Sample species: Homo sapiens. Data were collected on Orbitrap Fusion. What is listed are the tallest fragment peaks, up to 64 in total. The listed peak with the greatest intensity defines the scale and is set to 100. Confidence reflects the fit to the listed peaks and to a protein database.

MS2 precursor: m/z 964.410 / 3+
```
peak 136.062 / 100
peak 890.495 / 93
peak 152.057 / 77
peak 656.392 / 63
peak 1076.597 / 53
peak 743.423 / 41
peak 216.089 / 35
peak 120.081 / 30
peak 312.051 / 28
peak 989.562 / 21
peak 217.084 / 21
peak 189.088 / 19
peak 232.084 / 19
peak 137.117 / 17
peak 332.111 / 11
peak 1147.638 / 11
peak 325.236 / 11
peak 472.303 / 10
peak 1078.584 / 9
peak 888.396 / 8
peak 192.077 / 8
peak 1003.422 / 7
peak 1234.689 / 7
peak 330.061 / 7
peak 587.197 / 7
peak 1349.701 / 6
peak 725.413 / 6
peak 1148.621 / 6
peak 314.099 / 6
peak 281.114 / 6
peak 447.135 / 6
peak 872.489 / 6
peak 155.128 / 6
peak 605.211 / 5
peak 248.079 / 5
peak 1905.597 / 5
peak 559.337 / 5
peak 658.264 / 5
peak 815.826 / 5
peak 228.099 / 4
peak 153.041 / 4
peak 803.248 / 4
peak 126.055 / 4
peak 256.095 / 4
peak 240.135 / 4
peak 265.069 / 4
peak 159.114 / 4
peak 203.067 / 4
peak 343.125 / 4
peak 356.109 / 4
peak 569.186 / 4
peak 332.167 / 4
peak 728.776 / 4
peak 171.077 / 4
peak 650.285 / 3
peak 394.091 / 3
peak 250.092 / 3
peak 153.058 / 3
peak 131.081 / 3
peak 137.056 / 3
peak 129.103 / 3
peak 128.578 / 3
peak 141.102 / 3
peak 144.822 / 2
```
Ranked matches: {"SEDDSAK(+8.01)FDS(+79.97)NEEDSASVFSPSFGLK(+8.01)": 0.99}
Modified residues: a heavy SILAC label on K7, phosphorylation on S10 and a heavy SILAC label on K26; Calculated mass: 2890.2041 Da; Cleavages seen: 17 of 25
Matched peaks: 155.128 (y1), 325.236 (y3), 472.303 (y4), 559.337 (y5), 656.392 (y6), 743.423 (y7), 890.495 (y8), 989.562 (y9), 1076.597 (y10), 1147.638 (y11), 1349.701 (y13), 217.084 (b2), 332.111 (b3), 447.135 (b4), 605.211 (b6), 888.396 (b8), 1003.422 (b9), 137.117 (y1-H2O), 725.413 (y7-H2O), 872.489 (y8-H2O), 314.099 (b3-H2O), 587.197 (b6-H2O), 658.264 (b12-H3PO4(2+)), 189.088 (a2), 203.067 (int. DS), 332.167 (int. FSP), 120.081 (immonium F)